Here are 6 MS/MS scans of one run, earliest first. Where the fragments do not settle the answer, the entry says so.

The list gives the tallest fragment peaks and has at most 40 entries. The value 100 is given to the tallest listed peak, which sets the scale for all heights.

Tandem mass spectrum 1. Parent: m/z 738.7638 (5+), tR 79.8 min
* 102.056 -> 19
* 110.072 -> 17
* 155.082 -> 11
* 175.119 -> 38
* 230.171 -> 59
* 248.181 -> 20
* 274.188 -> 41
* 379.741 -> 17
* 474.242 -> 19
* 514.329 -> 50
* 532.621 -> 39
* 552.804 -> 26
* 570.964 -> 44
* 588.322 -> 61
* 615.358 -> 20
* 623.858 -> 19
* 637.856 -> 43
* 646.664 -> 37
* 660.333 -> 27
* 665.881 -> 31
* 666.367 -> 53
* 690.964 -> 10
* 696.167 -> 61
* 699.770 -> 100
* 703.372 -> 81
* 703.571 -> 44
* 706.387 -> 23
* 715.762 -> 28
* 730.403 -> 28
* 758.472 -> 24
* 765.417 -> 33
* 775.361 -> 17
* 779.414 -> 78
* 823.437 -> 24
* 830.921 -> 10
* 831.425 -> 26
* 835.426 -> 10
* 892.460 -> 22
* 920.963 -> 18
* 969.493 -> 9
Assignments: 102.056 is E immonium, 175.119 is y_1, 230.171 is intact tag, 379.741 is y_4++, 514.329 is y_7++, 615.358 is y_9++, 665.881 is y_10++, 730.403 is y_11++, 758.472 is y_4, 823.437 is y_13++
Proposed sequence: [TMT6plex]-ENGK[TMT6plex]S[Phospho]EAVGPEPGSS[Phospho]GEETSDAVVPEK[TMT6plex]R, 45%; [TMT6plex]-ENGK[TMT6plex]S[Phospho]EAVGPEPGS[Phospho]SGEETSDAVVPEK[TMT6plex]R, 35%; [TMT6plex]-ENGK[TMT6plex]SEAVGPEPGS[Phospho]S[Phospho]GEETSDAVVPEK[TMT6plex]R, 10%
The doubt is over which residue is modified.

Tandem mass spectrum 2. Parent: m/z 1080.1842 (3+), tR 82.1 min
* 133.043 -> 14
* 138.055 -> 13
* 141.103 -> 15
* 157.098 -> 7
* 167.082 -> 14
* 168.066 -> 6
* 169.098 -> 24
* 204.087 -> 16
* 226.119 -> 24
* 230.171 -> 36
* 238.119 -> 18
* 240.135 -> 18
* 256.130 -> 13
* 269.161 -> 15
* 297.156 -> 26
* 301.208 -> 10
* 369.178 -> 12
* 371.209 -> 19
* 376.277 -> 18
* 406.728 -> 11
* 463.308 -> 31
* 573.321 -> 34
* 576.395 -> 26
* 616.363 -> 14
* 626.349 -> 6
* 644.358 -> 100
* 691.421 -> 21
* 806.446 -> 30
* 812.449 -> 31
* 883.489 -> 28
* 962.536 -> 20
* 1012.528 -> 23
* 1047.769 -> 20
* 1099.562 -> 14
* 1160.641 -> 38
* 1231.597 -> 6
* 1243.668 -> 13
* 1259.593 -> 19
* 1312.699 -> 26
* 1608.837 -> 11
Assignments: 133.043 is C(cam) immonium, 141.103 is int. AP-CO, 157.098 is int. GV, 169.098 is int. AP, 226.119 is int. PAG, 230.171 is intact tag, 238.119 is int. SAP-H2O, 240.135 is int. APA, 256.130 is int. SAP, 297.156 is int. APAG, 301.208 is b_1, 369.178 is int. PAAE, 376.277 is y_1, 463.308 is y_2, 573.321 is b_5, 576.395 is y_3, 616.363 is a_6, 626.349 is b_6-H2O, 644.358 is b_6, 691.421 is y_4, 806.446 is y_5, 812.449 is b_8, 883.489 is b_9, 962.536 is y_7, 1012.528 is b_10, 1099.562 is b_11, 1160.641 is y_9, 1231.597 is a_12, 1243.668 is y_10-H3PO4, 1259.593 is b_12
Proposed sequence: [TMT6plex]-AAGGSAPAAESC[Carbamidomethyl]PSAPAGAST[Phospho]PTGVDDLSK[TMT6plex], 65%; [TMT6plex]-AAGGSAPAAESC[Carbamidomethyl]PS[Phospho]APAGASTPTGVDDLSK[TMT6plex], 15%; [TMT6plex]-AAGGSAPAAESC[Carbamidomethyl]PSAPAGAS[Phospho]TPTGVDDLSK[TMT6plex], 15%
The doubt is over which residue is modified.
Protein match: Coiled-coil domain-containing protein 85A (Ccdc85a, Q5SP85)

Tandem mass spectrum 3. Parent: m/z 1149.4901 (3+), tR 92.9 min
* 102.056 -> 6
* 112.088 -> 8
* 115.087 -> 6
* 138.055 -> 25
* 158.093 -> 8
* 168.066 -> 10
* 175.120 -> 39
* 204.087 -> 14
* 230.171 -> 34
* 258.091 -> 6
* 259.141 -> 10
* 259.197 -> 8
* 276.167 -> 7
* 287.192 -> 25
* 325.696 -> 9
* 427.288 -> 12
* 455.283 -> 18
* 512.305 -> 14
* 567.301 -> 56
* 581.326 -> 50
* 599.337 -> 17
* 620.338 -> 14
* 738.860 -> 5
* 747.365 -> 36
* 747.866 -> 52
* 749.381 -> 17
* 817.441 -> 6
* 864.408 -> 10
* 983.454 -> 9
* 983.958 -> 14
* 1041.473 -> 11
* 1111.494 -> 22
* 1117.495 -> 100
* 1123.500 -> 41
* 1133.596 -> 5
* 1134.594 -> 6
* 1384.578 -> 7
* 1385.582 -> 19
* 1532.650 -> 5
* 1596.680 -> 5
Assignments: 102.056 is E immonium, 112.088 is R-NH3 immonium, 158.093 is y_1-NH3, 175.120 is y_1, 230.171 is intact tag, 258.091 is int. PC[Carbamidomethyl], 259.141 is y_2-NH3, 259.197 is a_1, 276.167 is y_2, 287.192 is b_1, 427.288 is a_3, 455.283 is b_3, 512.305 is b_4, 567.301 is y_10++, 581.326 is b_5-H3PO4, 620.338 is y_6, 747.365 is y_14++, 747.866 is y_14++ isotope, 749.381 is y_7, 864.408 is y_8, 983.454 is y_18++, 983.958 is y_18++ isotope, 1133.596 is y_10, 1134.594 is y_10 isotope, 1384.578 is y_25++
Proposed sequence: [TMT6plex]-GPAGS[Phospho]PC[Carbamidomethyl]EEGDDVEEDGTSDLRDEASSVTR, 90%
Intensity explained: 61% | Protein match: Zinc finger CCCH domain-containing protein 18 (Zc3h18, Q0P678)

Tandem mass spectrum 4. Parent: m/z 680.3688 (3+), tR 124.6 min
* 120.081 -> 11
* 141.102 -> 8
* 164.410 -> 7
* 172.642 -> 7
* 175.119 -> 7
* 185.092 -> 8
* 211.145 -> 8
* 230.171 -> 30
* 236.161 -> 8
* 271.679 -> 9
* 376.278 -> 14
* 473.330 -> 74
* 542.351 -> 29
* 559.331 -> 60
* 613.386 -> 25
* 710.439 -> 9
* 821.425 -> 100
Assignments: 120.081 is F immonium, 185.092 is int. SP, 211.145 is int. PL, 230.171 is intact tag, 271.679 is y_3-H3PO4++, 376.278 is y_1, 473.330 is y_2, 542.351 is y_3-H3PO4, 559.331 is b_3, 613.386 is y_4-H3PO4, 710.439 is y_5-H3PO4, 821.425 is b_5
Proposed sequence: [TMT6plex]-TLDFDPLLSPAS[Phospho]PK[TMT6plex], 99%
Intensity explained: 91% | Protein match: Akirin-2 (Akirin2, B1AXD8)

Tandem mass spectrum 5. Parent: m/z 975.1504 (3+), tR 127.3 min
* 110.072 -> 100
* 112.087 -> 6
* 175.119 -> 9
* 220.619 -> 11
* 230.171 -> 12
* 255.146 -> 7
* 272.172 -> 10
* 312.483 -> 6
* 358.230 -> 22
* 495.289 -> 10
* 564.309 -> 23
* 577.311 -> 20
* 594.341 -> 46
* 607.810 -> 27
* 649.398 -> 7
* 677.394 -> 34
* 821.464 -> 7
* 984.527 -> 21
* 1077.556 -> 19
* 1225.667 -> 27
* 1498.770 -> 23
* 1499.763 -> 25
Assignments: 110.072 is H immonium, 112.087 is R-NH3 immonium, 175.119 is y_1, 230.171 is intact tag, 255.146 is y_2-NH3, 272.172 is y_2, 358.230 is b_1, 495.289 is b_2, 564.309 is b_3-H3PO4, 577.311 is y_5-NH3, 594.341 is y_5, 607.810 is b_9-H3PO4++, 677.394 is b_4-H3PO4, 821.464 is y_7, 984.527 is y_8, 1077.556 is b_8-H3PO4, 1225.667 is y_11, 1498.770 is y_14, 1499.763 is y_14 isotope
Proposed sequence: [TMT6plex]-QHS[Phospho]LPSSEHLGTDGALYQVPPQPR, 75%; [TMT6plex]-QHSLPS[Phospho]SEHLGTDGALYQVPPQPR, 10%; [TMT6plex]-QHSLPSS[Phospho]EHLGTDGALYQVPPQPR, 10%
The doubt is over which residue is modified.
Protein match: NCK-interacting protein with SH3 domain (Nckipsd, Q9ESJ4)

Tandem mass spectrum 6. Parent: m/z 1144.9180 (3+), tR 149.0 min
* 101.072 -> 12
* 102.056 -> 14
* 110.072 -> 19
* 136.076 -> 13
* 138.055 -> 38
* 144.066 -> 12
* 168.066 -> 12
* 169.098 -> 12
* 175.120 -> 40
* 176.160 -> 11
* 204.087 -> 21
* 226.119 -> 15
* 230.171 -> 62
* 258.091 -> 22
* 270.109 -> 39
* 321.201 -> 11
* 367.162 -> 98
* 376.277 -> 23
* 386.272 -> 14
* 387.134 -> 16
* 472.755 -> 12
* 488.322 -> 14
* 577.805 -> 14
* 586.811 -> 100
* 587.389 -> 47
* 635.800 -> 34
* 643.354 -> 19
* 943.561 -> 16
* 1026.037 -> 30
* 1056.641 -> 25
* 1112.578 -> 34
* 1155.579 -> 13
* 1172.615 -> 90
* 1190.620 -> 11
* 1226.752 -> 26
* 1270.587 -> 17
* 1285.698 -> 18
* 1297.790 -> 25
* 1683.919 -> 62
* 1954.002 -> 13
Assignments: 101.072 is Q immonium, 102.056 is E immonium, 175.120 is y_1, 230.171 is intact tag, 258.091 is int. PC[Carbamidomethyl], 270.109 is int. PGD, 321.201 is b_4-H3PO4++, 367.162 is int. PPGD, 386.272 is b_1, 387.134 is int. PC[Carbamidomethyl]E, 472.755 is b_7-H3PO4++, 488.322 is y_4, 586.811 is b_9-H3PO4++, 587.389 is y_5, 635.800 is b_9++, 643.354 is b_10-H3PO4++, 943.561 is y_8, 1056.641 is y_9, 1172.615 is b_9-H3PO4, 1226.752 is y_11, 1270.587 is b_9, 1285.698 is b_10-H3PO4, 1297.790 is y_12, 1683.919 is y_15
Proposed sequence: [TMT6plex]-RVS[Phospho]SSSELDLPPGDPC[Carbamidomethyl]EAGLLQLDVSLLR, 45%; [TMT6plex]-RVSS[Phospho]SSELDLPPGDPC[Carbamidomethyl]EAGLLQLDVSLLR, 40%; [TMT6plex]-RVSSSS[Phospho]ELDLPPGDPC[Carbamidomethyl]EAGLLQLDVSLLR, 5%; [TMT6plex]-RVSSS[Phospho]SELDLPPGDPC[Carbamidomethyl]EAGLLQLDVSLLR, 5%
The doubt is over which residue is modified.
Protein match: Unconventional myosin-XVIIIa (Myo18a, Q9JMH9)

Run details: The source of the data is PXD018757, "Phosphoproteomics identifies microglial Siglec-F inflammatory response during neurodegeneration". The sample derives from Mus musculus. Recorded for this sample: method: TMT labelled, phosphopeptide enrichment, LC-MS/MS. Protein cleavage by trypsin. Method used for fragmentation: HCD.